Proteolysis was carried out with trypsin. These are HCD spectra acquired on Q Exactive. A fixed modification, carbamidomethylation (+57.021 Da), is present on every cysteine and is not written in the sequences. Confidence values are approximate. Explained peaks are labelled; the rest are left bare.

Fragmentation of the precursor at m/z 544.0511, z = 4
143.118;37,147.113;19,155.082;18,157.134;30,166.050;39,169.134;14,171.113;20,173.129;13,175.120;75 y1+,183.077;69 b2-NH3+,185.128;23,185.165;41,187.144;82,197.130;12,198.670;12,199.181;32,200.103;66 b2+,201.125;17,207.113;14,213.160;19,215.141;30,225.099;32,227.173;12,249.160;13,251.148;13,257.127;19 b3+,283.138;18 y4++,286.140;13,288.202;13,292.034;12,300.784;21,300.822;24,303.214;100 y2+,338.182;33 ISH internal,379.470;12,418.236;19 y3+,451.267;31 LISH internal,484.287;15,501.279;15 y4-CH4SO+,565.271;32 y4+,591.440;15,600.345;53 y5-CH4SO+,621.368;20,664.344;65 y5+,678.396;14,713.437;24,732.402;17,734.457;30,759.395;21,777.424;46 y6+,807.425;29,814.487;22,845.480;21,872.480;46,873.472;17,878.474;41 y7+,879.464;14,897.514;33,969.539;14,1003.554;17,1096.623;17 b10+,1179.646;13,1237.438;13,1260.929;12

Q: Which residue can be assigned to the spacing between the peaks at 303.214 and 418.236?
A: The interval measures 115.022 and matches aspartate (D), residue mass 115.027.

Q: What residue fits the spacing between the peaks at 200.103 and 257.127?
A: The difference is 57.024, which corresponds to glycine (G), residue mass 57.021.

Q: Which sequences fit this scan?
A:
1. AQGLISHIIYAQTLVM[Oxidation]DKR (0.99)

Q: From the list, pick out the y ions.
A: y1, y2, y3, y4, y5, y6 and y7.